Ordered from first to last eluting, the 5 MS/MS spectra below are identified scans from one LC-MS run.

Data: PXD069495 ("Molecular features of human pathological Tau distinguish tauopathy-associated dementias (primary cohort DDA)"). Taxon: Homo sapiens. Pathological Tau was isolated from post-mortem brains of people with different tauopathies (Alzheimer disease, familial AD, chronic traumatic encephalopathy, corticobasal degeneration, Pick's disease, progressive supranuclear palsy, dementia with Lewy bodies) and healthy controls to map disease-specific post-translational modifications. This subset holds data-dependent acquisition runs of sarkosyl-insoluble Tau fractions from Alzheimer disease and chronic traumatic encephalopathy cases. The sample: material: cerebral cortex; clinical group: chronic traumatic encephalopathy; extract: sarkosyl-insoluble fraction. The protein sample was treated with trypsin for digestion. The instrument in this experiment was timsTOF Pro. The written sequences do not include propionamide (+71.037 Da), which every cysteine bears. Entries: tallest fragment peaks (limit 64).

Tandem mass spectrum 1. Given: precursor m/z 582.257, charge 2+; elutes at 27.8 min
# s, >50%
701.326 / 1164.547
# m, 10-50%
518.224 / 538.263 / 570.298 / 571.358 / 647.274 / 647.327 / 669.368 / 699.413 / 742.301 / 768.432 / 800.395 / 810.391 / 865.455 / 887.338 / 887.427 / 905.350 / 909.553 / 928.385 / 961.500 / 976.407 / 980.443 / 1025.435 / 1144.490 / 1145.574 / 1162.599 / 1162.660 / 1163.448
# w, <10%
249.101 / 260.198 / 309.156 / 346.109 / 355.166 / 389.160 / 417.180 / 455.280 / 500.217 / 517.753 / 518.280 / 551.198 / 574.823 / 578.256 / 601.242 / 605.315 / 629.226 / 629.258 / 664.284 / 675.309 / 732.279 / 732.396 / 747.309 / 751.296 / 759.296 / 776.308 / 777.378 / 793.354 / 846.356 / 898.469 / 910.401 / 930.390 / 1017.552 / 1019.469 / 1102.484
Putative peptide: EM[Oxidation]SVYEAYR, probability 90%
Matched peaks: 346.109 b3-H2O+, 538.263 y4+, 701.326 y5+, 800.395 y6+, 887.427 y7+

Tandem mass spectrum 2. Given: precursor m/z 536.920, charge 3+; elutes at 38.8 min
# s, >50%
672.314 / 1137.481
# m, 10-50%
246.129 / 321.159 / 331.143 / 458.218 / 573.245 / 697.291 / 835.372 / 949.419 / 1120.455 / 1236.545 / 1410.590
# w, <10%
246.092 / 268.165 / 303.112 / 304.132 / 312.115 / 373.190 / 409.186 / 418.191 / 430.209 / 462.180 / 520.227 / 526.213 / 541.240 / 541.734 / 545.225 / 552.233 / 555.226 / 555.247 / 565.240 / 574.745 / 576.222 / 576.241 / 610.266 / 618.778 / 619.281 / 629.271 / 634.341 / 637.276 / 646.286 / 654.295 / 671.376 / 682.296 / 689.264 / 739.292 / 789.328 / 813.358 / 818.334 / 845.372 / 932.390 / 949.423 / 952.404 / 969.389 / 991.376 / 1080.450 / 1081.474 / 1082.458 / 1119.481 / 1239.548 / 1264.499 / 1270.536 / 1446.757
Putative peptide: VVCVGMNYVDHCK, probability 99%
Matched peaks: 246.092 int. MN, 303.112 int. GMN, 304.132 y2-NH3+, 321.159 y2+, 331.143 int. CVG, 373.190 b3+, 409.186 y6-H2O++, 418.191 y6++, 430.209 int. VCVG, 458.218 y3+, 462.180 int. CVGM, 573.245 y4+, 610.266 y10-NH3++, 618.778 y10++, 672.314 y5+, 697.291 y11-NH3++, 835.372 y6+, 932.390 y7-NH3+, 949.419 y7+, 1080.450 y8+, 1120.455 y9-NH3+, 1137.481 y9+, 1236.545 y10+, 1410.590 y11+

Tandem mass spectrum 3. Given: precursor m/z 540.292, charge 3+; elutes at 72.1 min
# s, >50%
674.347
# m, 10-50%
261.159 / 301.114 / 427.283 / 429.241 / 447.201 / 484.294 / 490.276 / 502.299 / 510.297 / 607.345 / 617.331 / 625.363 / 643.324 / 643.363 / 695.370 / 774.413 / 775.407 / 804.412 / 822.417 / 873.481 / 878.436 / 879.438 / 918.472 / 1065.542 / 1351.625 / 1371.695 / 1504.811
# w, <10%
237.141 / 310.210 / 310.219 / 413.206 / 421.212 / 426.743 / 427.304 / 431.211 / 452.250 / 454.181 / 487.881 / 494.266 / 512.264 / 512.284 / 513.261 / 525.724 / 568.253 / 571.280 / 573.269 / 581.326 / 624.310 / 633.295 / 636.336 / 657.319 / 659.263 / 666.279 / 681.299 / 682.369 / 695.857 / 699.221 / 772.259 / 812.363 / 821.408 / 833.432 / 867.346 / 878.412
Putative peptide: LTIVNTVGFGDQINK, probability 90%
Matched peaks: 261.159 y2+, 301.114 int. GDQ, 310.210 b3-H2O+, 427.283 b4+, 431.211 y8-NH3++, 502.299 y4+, 617.331 y5+, 625.363 b6-NH3+, 657.319 y6-NH3+, 674.347 y6+, 821.408 y7+, 878.436 y8+

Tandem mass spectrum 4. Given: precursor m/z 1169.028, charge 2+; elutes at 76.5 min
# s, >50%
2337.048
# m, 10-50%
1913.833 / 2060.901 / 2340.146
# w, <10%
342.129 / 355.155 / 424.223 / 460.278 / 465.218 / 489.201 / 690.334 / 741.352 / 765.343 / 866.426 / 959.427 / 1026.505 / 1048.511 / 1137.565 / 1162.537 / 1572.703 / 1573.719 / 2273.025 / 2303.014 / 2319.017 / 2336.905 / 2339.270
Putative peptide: YLFPEDPSYSSTM[Oxidation]IDDEALK, probability 90%
Matched peaks: 342.129 int. PED, 424.223 b3+, 460.278 y4+, 489.201 int. FPED, 690.334 y6+, 765.343 b6+, 1572.703 y14+, 1913.833 y17+, 2060.901 y18+, 2337.048 parent+

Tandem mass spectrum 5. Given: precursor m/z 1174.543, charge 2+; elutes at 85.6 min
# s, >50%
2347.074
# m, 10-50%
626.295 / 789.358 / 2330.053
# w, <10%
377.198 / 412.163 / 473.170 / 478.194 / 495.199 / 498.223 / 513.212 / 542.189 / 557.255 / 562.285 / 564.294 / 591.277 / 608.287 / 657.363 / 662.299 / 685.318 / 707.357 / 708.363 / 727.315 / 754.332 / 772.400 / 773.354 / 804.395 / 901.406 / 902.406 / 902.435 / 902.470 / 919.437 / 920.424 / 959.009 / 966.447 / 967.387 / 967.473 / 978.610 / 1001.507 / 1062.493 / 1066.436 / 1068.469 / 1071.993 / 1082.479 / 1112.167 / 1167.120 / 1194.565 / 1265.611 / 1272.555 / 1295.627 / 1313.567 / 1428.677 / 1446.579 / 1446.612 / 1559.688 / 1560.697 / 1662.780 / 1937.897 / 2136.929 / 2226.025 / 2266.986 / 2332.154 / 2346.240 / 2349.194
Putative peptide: [Gln->pyro-Glu]-QWNTLYLCGTDEYGTATETK, probability 90%
Matched peaks: 377.198 y3+, 412.163 b3+, 495.199 b4-H2O+, 513.212 b4+, 608.287 b5-H2O+, 626.295 b5+, 707.357 y7+, 789.358 b6+, 902.435 b7+, 1272.555 y12+, 1446.612 y13+, 1559.688 y14+, 1560.697 y14+ isotope